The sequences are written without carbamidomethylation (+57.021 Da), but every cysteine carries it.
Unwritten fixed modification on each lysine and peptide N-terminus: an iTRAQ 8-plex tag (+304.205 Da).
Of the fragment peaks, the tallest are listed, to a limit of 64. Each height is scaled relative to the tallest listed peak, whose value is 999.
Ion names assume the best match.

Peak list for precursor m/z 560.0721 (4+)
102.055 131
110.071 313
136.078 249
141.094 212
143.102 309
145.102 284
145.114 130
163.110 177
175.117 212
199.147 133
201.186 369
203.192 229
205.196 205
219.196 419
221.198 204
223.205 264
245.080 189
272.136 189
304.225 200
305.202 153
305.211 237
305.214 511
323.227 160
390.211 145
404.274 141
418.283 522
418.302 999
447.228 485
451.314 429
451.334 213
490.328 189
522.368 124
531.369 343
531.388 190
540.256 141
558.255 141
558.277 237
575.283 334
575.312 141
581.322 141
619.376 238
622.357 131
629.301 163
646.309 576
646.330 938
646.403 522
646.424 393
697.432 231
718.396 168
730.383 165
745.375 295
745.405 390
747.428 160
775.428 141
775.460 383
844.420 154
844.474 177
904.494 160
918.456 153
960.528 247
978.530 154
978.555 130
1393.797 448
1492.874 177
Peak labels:
175.117	y(1) +R
390.211	y(4) +TGG
447.228	y(5) +G
575.283	y(6) +Q
646.330	y(7) +A
745.405	y(8) +V
844.474	y(9) +V
418.302	b(1) +L
531.388	b(2) +L
646.403	b(3) +D
775.460	b(4) +E
904.494	b(5) +E
1393.797	b(7) +GK
1492.874	b(8) +V
272.136	y(3)-17
558.255	y(6)-17
629.301	y(7)-17
619.376	internal-EGK
102.055	E immonium
305.214	cleaved tag
Assignment: LLDEEGKVVAQGTGGR
Reliability: secure
Precursor error: -2.0 ppm; Cleavages seen: 12 of 15; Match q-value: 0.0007; Species: Felis catus; Neutral mass: 2236.259 Da; Residues whose order the peaks leave open: G6-K7, T13-G15

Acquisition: Derived from Felis catus. Experimental condition: time: 7 days post-infection. Proteolysis was carried out with trypsin. Acquisition instrument: TripleTOF 5600.